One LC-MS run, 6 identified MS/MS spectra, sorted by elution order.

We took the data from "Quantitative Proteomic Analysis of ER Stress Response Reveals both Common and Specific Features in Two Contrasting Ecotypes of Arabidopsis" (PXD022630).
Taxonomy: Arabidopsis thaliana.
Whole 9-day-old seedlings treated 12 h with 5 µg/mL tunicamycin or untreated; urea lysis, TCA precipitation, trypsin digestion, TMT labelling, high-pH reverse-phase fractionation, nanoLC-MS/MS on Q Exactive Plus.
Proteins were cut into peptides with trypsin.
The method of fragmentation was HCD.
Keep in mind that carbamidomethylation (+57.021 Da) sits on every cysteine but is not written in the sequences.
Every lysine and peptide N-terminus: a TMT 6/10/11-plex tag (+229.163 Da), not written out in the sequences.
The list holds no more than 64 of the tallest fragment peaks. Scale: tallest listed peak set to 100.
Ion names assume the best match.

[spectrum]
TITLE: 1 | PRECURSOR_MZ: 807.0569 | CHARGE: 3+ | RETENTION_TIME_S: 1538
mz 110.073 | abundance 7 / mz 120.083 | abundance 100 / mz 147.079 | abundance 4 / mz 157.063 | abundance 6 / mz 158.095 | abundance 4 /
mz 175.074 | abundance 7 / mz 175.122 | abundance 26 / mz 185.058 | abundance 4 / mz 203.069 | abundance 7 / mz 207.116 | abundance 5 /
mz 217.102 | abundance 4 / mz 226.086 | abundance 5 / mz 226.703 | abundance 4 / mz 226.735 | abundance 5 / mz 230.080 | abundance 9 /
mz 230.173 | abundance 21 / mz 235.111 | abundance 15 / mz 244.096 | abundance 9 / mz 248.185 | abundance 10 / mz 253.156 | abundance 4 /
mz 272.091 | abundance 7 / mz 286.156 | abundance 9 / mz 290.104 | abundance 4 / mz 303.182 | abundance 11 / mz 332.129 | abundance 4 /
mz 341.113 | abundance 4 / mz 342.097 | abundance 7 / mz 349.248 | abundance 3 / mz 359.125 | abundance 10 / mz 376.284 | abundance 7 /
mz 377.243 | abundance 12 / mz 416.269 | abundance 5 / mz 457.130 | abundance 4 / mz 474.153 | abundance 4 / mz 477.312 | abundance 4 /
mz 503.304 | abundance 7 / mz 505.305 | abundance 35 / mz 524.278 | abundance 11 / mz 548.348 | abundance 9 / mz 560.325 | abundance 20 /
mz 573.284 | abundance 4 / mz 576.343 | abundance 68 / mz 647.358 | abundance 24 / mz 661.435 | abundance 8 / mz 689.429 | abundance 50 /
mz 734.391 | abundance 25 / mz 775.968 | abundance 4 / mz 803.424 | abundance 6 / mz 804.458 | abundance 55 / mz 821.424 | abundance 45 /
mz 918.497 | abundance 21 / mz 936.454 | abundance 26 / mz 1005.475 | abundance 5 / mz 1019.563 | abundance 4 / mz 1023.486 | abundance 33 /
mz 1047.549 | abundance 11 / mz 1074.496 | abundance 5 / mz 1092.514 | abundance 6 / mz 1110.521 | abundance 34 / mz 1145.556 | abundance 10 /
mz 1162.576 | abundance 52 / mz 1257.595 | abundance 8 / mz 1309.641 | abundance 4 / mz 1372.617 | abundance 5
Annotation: y1 175.122, y2 303.182, y3 416.269, y4 503.304, y5 560.325, y6 647.358, y7 734.391, y8 821.424, y9 936.454, y10 1023.486, y11 1110.521, y12 1257.595, y13 1372.617, b1 377.243, b2 505.305, b3 576.343, b4 689.429, b5 804.458, b6 918.497, b7 1047.549, b8 1162.576, b9 1309.641, y1-NH3 158.095, y2-NH3 286.156, y10-H2O 1005.475, y11-H2O 1092.514, b8-NH3 1145.556, a1 349.248, a2 477.312, a3 548.348, a4 661.435, a7 1019.563, int SS-CO 147.079, int SS-H2O 157.063, int SS 175.074, int SD-H2O 185.058, int SD 203.069, int FS-CO 207.116, int FS-H2O 217.102, int NE-H2O 226.086, int DN 230.080, int FS 235.111, int NE 244.096, int SSD-H2O 272.091, int SSD 290.104, int DNE-H2O 341.113, int DNE 359.125, int DNED 474.153, Imm-F 120.083, whole tag 230.173
Proposed sequence: FQALDNEDFSSDSSSGSIQR
Estimated confidence: 0.99

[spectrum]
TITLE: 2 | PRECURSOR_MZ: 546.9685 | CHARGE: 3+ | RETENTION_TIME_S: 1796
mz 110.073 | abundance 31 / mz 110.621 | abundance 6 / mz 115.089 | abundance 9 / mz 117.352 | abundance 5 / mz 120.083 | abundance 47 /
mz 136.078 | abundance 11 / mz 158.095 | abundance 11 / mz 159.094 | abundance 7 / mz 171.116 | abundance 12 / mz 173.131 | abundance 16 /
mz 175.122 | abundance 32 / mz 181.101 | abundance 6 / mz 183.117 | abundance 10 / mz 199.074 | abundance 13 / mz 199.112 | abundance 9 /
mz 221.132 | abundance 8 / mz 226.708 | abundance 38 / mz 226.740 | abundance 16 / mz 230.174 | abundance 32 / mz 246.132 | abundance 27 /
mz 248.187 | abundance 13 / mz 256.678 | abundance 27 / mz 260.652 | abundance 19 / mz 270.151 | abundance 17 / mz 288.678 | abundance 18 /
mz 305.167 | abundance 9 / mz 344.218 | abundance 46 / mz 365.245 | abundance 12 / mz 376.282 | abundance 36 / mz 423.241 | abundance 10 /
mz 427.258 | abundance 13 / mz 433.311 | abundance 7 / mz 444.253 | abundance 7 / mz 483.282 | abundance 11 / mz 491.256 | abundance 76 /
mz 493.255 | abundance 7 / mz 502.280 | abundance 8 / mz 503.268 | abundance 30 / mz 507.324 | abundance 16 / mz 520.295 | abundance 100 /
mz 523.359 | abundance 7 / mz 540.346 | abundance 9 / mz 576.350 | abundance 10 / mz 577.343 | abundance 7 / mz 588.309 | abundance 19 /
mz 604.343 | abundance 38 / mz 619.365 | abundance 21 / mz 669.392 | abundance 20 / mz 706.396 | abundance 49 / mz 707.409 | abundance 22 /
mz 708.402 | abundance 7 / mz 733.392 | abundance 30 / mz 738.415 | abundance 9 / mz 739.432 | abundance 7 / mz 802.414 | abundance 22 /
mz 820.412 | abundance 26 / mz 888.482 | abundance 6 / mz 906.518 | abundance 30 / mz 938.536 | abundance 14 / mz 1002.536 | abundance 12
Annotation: y1 175.122, y3 423.241, y4 520.295, y4²⁺ 260.652, y5 619.365, y6 706.396, y8 906.518, b1 344.218, b2 491.256, b3 604.343, b4 733.392, b5 820.412, y1-NH3 158.095, y2-NH3 305.167, y4-H2O 502.280, y4-NH3 503.268, b2-CH4SO 427.258, b3-CH4SO 540.346, b4-CH4SO 669.392, b5-H2O 802.414, b7-H2O 1002.536, a3 576.350, int PT-CO 171.116, int PT-H2O 181.101, int PT 199.112, Imm-F 120.083, whole tag 230.174, y6 M+1 707.409, y6 M+2 708.402
Proposed sequence: NM[Oxidation]IESLSVPTFR
Estimated confidence: 0.99

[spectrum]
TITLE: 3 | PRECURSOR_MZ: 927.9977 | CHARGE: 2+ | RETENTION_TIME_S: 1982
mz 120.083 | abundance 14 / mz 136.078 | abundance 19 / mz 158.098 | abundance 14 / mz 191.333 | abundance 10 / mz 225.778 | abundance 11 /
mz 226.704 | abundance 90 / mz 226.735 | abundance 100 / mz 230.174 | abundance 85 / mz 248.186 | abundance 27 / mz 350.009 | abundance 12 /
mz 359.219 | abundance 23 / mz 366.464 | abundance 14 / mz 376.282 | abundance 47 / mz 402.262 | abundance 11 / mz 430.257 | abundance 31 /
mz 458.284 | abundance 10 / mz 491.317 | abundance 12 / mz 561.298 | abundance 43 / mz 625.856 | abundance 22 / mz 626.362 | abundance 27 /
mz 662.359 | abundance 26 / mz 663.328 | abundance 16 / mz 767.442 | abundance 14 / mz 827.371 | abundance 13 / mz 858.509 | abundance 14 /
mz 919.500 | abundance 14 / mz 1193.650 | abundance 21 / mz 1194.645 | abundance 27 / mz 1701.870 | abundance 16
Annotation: y1 376.282, y2 491.317, y4 767.442, y8 1193.650, b1 359.219, b2 430.257, b3 561.298, b4 662.359, a2 402.262, prec-NH3²⁺ 919.500, Imm-F 120.083, whole tag 230.174, y8 M+1 1194.645
Proposed sequence: EAMTPLSEFEDK
Estimated confidence: 0.99

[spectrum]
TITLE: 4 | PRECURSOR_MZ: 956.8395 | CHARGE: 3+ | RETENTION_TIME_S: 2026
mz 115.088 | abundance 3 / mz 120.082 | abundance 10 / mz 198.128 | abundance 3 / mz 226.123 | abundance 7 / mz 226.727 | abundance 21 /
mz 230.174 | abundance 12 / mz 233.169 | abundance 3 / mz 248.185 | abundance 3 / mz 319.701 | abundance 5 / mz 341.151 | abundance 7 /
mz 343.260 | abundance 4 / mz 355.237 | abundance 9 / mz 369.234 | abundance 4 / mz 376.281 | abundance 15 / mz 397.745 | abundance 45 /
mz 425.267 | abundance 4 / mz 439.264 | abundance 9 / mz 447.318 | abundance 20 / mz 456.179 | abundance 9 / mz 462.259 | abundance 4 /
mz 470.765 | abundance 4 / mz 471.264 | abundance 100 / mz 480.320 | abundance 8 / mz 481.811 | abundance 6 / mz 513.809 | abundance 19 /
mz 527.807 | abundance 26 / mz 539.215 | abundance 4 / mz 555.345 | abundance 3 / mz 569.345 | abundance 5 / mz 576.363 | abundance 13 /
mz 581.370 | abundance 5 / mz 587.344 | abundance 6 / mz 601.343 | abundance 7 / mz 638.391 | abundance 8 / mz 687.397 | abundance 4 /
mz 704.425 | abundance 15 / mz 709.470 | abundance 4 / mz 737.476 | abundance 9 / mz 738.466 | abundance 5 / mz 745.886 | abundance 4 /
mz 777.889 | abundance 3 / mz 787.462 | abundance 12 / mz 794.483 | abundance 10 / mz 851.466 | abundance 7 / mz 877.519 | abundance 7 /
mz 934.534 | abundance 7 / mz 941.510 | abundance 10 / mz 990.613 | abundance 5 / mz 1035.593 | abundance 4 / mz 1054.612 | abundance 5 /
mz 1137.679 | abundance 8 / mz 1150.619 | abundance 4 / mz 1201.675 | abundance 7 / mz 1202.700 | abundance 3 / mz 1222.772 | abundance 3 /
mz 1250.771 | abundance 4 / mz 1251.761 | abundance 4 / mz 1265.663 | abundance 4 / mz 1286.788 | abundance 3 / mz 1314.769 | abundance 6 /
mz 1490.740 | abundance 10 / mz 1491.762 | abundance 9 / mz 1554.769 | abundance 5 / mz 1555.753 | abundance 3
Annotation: y1 376.281, y2 447.318, y3 576.363, y4 704.425, y5 851.466, y11 1554.769, y11²⁺ 777.889, b1 343.260, b2 480.320, b3 581.370, b4 638.391, b4²⁺ 319.701, b5²⁺ 369.234, b6 794.483, b6²⁺ 397.745, b7 941.510, b7²⁺ 471.264, b8 1054.612, b8²⁺ 527.807, b9 1201.675, b9²⁺ 601.343, b10 1314.769, y4-NH3 687.397, y5-CH4SO 787.462, y6-CH4SO 934.534, y7-CH4SO 1035.593, y8-CH4SO 1150.619, y11-CH4SO 1490.740, y11-CH4SO²⁺ 745.886, b7-CH4SO 877.519, b7-H2O²⁺ 462.259, b8-CH4SO 990.613, b9-CH4SO 1137.679, b10-CH4SO 1250.771, int PQ-CO 198.128, int PQ 226.123, int PQD 341.151, int PQDD 456.179, Imm-F 120.082, whole tag 230.174, b10-CH4SO M+1 1251.761, y11-CH4SO M+1 1491.762, y11 M+1 1555.753
Proposed sequence: LHTGVGM[Oxidation]IFLPQDDTFM[Oxidation]QEAK
Estimated confidence: 0.99

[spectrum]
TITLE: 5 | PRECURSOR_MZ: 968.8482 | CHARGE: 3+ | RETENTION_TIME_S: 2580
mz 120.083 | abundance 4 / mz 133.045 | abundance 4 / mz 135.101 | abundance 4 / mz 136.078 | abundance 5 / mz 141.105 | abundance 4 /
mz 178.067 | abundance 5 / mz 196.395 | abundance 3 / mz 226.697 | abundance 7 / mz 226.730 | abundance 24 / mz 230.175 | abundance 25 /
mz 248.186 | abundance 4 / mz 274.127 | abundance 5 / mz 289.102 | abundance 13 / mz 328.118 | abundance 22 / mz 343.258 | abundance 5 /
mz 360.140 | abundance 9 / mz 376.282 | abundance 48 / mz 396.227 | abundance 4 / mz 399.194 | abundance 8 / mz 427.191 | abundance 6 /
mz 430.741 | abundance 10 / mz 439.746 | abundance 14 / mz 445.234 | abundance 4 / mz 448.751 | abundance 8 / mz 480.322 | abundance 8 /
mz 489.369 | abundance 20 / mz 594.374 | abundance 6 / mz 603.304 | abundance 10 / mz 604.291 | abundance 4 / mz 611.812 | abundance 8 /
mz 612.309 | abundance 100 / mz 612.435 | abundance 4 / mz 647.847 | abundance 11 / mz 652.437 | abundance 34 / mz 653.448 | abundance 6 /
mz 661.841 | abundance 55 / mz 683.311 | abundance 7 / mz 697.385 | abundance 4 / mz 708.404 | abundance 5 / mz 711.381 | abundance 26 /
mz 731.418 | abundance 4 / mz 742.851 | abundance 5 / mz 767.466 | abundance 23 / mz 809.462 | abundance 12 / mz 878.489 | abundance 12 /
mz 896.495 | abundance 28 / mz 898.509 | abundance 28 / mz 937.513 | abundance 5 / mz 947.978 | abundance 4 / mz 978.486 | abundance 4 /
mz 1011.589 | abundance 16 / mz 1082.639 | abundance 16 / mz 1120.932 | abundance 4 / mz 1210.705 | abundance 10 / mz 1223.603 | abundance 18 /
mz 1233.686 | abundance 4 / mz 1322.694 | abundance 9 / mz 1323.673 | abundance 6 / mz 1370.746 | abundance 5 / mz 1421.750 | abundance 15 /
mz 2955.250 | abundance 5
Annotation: y1 376.282, y2 489.369, y3 652.437, y4 767.466, y5 898.509, y6 1011.589, y7 1082.639, y8 1210.705, y9 1370.746, b1 343.258, b2 480.322, b3 594.374, b4 708.404, b5 809.462, b6 896.495, b6²⁺ 448.751, b9 1223.603, b9²⁺ 612.309, b10 1322.694, b10²⁺ 661.841, b11 1421.750, b11²⁺ 711.381, y14-NH3²⁺ 947.978, b5-H2O²⁺ 396.227, b6-H2O 878.489, b6-H2O²⁺ 439.746, b9-H2O²⁺ 603.304, int IC 274.127, int CQ 289.102, int PDD 328.118, int CQA 360.140, int PDDV 427.191, Imm-C(cam) 133.045, Imm-Y 136.078, whole tag 230.175, y3 M+1 653.448
Proposed sequence: LHNNTSPDDVVICQALMDYIK
Estimated confidence: 0.99

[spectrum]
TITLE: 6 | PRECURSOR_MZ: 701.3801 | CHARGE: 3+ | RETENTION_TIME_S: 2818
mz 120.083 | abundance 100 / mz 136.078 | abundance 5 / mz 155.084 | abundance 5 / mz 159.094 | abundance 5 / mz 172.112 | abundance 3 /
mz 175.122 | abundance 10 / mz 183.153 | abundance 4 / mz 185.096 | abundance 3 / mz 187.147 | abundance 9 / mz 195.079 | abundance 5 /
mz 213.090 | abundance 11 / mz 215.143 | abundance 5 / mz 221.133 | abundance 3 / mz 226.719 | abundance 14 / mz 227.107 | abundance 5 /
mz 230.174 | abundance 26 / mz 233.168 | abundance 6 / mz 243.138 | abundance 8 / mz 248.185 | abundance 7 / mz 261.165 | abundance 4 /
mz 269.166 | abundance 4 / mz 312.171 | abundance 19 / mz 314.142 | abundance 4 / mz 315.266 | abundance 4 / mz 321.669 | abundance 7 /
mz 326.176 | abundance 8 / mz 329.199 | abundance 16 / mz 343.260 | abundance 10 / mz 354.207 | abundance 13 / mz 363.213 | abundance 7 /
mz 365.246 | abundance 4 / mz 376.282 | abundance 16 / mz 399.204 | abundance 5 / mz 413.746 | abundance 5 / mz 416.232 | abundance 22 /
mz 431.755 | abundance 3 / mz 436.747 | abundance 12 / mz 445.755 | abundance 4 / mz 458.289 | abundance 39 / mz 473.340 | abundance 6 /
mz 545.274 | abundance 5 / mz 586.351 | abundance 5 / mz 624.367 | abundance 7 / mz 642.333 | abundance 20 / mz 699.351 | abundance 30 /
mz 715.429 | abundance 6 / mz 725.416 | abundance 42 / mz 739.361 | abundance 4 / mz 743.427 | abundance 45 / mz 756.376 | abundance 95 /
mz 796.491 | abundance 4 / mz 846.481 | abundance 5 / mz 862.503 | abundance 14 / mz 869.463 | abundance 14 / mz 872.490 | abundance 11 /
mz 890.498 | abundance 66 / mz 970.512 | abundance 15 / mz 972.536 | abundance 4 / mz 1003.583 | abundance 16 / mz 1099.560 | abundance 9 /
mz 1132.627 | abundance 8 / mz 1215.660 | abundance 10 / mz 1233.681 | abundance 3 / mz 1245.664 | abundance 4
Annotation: y1 175.122, y3 329.199, y4 416.232, y5 545.274, y6 642.333, y6²⁺ 321.669, y7 699.351, y8 756.376, y9 869.463, y10 970.512, y11 1099.560, b1 343.260, b2 458.289, b5 743.427, b6 890.498, b7 1003.583, b8 1132.627, b9 1233.681, y3-NH3 312.171, y4-NH3 399.204, b4-H2O 624.367, b5-H2O 725.416, b6-H2O 872.490, b9-H2O 1215.660, a1 315.266, a5 715.429, a6 862.503, int GP 155.084, int PS 185.096, int TL-CO 187.147, int DP 213.090, int TL 215.143, int PE 227.107, int FL-CO 233.168, int LE 243.138, int FL 261.165, int PES 314.142, Imm-F 120.083, whole tag 230.174
Proposed sequence: IDPSTFLETLGGPESPGR
Estimated confidence: 0.99